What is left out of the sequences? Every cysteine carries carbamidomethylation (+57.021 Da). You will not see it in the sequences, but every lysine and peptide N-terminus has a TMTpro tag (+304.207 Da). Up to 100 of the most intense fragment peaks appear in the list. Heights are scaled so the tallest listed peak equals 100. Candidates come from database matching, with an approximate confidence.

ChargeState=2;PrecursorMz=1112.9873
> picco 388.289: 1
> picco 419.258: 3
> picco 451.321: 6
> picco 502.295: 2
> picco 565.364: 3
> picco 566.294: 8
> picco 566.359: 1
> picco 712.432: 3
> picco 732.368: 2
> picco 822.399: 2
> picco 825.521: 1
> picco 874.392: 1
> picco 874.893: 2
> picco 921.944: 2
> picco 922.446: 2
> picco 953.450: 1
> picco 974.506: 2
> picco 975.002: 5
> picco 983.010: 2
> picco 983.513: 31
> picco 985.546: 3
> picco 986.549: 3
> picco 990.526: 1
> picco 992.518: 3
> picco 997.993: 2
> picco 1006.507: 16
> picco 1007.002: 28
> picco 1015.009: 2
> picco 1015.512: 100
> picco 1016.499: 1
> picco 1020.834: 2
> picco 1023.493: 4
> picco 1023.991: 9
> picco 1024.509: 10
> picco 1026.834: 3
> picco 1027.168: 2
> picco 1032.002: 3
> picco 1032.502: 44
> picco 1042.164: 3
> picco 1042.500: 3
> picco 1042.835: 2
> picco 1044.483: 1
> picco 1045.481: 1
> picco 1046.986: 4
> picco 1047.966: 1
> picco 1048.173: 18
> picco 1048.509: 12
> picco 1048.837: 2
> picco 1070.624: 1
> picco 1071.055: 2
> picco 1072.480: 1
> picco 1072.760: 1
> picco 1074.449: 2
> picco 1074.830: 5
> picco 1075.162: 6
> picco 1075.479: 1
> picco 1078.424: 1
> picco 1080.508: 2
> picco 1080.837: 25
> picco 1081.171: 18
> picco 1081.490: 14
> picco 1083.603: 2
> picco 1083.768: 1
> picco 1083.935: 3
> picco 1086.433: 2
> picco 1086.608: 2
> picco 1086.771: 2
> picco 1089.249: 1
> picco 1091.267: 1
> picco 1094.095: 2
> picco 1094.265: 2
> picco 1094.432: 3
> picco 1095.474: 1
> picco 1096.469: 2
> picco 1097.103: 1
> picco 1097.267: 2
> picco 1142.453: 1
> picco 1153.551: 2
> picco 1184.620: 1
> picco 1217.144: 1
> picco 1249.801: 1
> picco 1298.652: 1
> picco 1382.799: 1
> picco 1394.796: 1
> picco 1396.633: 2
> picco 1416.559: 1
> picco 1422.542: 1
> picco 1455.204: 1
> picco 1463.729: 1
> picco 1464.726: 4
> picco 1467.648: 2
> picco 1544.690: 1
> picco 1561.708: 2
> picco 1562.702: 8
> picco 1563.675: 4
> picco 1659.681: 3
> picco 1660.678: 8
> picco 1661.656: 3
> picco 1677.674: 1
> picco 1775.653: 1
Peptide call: NM[Oxidation]PS[Phospho]NES[Phospho]CLFNK (0.90)
Molecular formula: C75[13C]14H145N19[15N]4O34P2S2
Precursor error: +0.4 ppm
Bonds covered: 7 of 11
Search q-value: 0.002
From protein: Oxidation resistance protein 1 (PF3D7_0919800, Q8I2V5)
Residues: 968-979
Taxon: Plasmodium falciparum
Peak assignments:
b1 419.258
y1 451.321
b2-CH4SO 502.295
y2 565.364
b2 566.294
y3 712.432
b4-H3PO4 732.368
y4 825.521
y5 985.546
y5 13C 986.549
b7-H3PO4 1142.453
y10-H3PO4 1561.708
y10 1659.681

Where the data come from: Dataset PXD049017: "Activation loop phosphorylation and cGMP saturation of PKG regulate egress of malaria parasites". The origin of the sample is Plasmodium falciparum 3D7. The sample: strain: 3D7; material: schizonts; treatment: compound 2 for 2 h then washout for 15 min; extract: phosphopeptides (SMOAC TiO2 and Fe-NTA), high pH reversed-phase fraction; tmt mix: PKG-GFP control, pkg T695A and pkg T695E lines (rapamycin treated), 3 biological x 2 technical replicates; fraction: 4. Peptides were generated by digestion with trypsin. Recorded with CID fragmentation (instrument: Orbitrap Eclipse).